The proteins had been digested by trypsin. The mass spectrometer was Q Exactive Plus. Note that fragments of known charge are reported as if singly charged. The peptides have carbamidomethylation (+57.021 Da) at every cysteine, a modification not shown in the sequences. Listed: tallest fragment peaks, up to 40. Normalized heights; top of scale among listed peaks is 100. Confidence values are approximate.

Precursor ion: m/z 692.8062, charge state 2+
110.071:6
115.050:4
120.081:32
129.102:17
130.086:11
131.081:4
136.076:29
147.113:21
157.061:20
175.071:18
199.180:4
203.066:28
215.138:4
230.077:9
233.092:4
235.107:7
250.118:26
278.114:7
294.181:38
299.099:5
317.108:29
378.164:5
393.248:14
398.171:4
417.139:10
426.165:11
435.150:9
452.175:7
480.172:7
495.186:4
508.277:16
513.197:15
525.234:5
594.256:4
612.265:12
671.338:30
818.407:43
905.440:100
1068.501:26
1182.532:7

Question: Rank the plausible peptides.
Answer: SDNYSFYDVFK - 99%

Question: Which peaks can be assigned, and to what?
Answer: {"147.113": "y1", "294.181": "y2", "393.248": "y3", "508.277": "y4", "671.338": "y5", "818.407": "y6", "905.440": "y7", "1068.501": "y8", "203.066": "b2", "317.108": "b3", "480.172": "b4", "129.102": "y1-H2O", "130.086": "y1-NH3", "299.099": "b3-H2O", "175.071": "a2", "452.175": "a4", "230.077": "internal DN", "235.107": "internal SF", "250.118": "internal NY-CO", "278.114": "internal NY", "378.164": "internal YDV", "398.171": "internal YSF", "426.165": "internal FYD", "513.197": "internal SFYD", "525.234": "internal FYDV", "120.081": "F immonium", "136.076": "Y immonium"}

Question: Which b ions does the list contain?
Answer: b2, b3 and b4.